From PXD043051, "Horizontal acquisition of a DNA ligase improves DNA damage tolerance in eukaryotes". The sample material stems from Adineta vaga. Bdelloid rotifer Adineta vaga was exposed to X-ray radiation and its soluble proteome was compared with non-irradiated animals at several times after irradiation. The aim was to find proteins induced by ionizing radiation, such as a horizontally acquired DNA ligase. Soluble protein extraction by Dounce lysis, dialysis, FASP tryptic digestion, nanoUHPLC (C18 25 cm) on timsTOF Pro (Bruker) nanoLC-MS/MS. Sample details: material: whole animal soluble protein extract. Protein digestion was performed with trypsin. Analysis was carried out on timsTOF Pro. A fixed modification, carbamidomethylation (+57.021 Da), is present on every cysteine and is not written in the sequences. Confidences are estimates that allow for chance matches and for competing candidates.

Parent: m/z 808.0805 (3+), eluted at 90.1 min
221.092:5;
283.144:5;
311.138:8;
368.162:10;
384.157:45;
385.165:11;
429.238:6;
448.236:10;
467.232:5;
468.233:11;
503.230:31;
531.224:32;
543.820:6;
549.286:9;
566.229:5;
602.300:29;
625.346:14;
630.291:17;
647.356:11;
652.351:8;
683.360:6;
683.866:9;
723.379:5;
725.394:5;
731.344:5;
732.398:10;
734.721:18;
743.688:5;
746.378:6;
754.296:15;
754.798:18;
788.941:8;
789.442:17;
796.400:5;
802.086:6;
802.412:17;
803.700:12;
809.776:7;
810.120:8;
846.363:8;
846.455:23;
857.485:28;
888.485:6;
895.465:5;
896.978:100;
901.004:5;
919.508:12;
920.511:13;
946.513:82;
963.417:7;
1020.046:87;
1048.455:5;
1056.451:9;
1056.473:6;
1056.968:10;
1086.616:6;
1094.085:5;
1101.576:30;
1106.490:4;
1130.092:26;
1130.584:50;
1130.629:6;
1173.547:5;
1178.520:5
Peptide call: YGYFVTDIVDYTKPITVWNK
Reliability: weak, 50%
Other possibilities: YGYFVTDLVDYTKPLTVWNK - weak, 50%
Precursor neutral mass: 2421.220 Da
What each peak is, taking the likeliest candidate:
221.092:5 "b2";
283.144:5 "int. YF-CO";
311.138:8 "int. YF";
368.162:10 "int. GYF";
384.157:45 "b3";
385.165:11 "?";
429.238:6 "int. VTDI";
448.236:10 "?";
467.232:5 "int. GYFV";
468.233:11 "?";
503.230:31 "a4";
531.224:32 "b4";
543.820:6 "y9 2+";
549.286:9 "?";
566.229:5 "?";
602.300:29 "a5";
625.346:14 "y10 2+";
630.291:17 "b5";
647.356:11 "y5";
652.351:8 "?";
683.360:6 "?";
683.866:9 "?";
723.379:5 "?";
725.394:5 "?";
731.344:5 "b6";
732.398:10 "y12 2+";
734.721:18 "y18 3+";
743.688:5 "?";
746.378:6 "?";
754.296:15 "?";
754.798:18 "?";
788.941:8 "y13 2+";
789.442:17 "?";
796.400:5 "?";
802.086:6 "precursor-H2O 3+";
802.412:17 "precursor-NH3 3+";
803.700:12 "?";
809.776:7 "?";
810.120:8 "?";
846.363:8 "b7";
846.455:23 "y14 2+";
857.485:28 "y7";
888.485:6 "?";
895.465:5 "?";
896.978:100 "y15 2+";
901.004:5 "?";
919.508:12 "?";
920.511:13 "?";
946.513:82 "y16 2+";
963.417:7 "?";
1020.046:87 "y17 2+";
1048.455:5 "?";
1056.451:9 "?";
1056.473:6 "?";
1056.968:10 "?";
1086.616:6 "?";
1094.085:5 "?";
1101.576:30 "y18 2+";
1106.490:4 "?";
1130.092:26 "y19 2+";
1130.584:50 "y19 2+ iso1";
1130.629:6 "?";
1173.547:5 "b10";
1178.520:5 "?"